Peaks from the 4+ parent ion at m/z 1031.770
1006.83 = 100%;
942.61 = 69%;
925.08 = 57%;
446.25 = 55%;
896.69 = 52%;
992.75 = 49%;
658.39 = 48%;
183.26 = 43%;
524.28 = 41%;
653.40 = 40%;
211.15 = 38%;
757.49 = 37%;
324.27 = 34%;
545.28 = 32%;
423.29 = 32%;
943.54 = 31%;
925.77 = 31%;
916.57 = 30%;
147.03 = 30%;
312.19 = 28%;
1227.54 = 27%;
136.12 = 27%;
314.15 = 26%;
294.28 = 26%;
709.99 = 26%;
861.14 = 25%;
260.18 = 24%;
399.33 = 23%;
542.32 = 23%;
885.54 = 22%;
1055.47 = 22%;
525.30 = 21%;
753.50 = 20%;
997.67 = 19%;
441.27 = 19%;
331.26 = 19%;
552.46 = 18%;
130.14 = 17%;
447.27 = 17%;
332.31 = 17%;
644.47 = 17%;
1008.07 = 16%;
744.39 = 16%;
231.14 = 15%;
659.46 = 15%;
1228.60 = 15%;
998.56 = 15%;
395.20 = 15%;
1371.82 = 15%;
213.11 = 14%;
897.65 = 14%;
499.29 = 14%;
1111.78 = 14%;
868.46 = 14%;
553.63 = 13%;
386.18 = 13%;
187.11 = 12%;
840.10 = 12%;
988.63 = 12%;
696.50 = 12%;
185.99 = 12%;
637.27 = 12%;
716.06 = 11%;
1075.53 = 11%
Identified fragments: 147.03 y1, 260.18 y2, 331.26 y3, 446.25 y4, 545.28 y5, 658.39 y6, 757.49 y7, 885.54 y8, 942.61 y9, 1227.54 y12, 1371.82 y14, 1075.53 b9, 653.40 b11++, 709.99 b12++, 753.50 b13++, 861.14 b15++, 896.69 b16++, 925.08 b17++, 1006.83 b18++, 1111.78 b20++, 314.15 y3-NH3, 868.46 y8-NH3, 312.19 b3-H2O, 441.27 b4-H2O, 542.32 b5-H2O, 136.12 immonium Y, 447.27 y4 isotope, 659.46 y6 isotope, 943.54 y9 isotope, 1228.60 y12 isotope
Peptide: ISEETHH(cam)ALTELSTNAGYPITETLSGSGDLGQVLVDAIK
Probability: 35%
Close rivals: ISEETH(cam)HALTELSTNAGYPITETLSGSGDLGQVLVDAIK (prob. 35%); none of these (prob. 30%)
Localization is not certain.
Precursor neutral mass: 4123.051 Da

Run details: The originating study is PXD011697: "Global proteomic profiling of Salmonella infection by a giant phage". Recorded for this sample: organism: Salmonella enterica serovar Typhimurium; material: cells; medium: M9CA medium with glucose. The enzyme used for digestion was trypsin. The instrument used was Orbitrap Fusion Lumos. MS2 resolution: low (0.5 m/z tolerance).